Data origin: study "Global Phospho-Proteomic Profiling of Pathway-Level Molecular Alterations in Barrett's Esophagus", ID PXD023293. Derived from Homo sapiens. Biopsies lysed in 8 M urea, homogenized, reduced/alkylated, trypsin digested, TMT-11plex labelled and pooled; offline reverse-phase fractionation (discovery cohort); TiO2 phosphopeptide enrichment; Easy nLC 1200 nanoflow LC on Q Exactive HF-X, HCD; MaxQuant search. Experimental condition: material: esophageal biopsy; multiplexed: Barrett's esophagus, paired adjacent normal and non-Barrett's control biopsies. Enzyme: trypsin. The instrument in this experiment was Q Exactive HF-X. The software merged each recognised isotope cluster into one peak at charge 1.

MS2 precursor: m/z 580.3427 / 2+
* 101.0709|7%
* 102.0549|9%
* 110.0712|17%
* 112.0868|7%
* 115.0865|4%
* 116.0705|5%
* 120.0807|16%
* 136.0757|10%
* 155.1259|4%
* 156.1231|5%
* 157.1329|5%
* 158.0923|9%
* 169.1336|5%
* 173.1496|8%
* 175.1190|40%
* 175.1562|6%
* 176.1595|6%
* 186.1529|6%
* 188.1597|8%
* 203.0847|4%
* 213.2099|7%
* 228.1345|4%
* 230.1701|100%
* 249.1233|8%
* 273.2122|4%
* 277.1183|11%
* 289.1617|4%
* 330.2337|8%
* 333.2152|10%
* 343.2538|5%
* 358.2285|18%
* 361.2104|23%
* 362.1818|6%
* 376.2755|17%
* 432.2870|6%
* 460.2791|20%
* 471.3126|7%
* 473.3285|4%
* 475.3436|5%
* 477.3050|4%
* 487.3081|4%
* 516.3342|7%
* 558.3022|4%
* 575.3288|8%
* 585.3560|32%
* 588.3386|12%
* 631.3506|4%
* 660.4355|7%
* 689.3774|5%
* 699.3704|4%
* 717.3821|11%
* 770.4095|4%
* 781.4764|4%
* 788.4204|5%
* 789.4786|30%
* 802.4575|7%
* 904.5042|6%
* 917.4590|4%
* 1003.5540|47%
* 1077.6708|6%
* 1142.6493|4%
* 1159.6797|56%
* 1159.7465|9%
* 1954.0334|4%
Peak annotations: {"230.1701": "intact tag", "1159.6797": "p", "175.1190": "y1", "585.3560": "b3", "358.2285": "b1", "120.0807": "F immonium", "158.0923": "y1-NH3", "575.3288": "y5", "330.2337": "a1", "101.0709": "Q immonium", "112.0868": "R-NH3 immonium", "471.3126": "b2", "802.4575": "y7", "362.1818": "y3-NH3", "689.3774": "y6", "781.4764": "b5", "558.3022": "y5-NH3"}
Match: (tmt)-QLNPVFGR
Certainty: probable, 95%
PTMs: a TMT 6/10/11-plex tag on the N-terminus | Chemical formula: C50[13C]4H87N14[15N]O13 | Precursor error: -0.3 ppm | Share of listed intensity explained: 45% | Cleavages seen: 5 of 7 | Residues the ladder does not order: P4-V5, F6-G7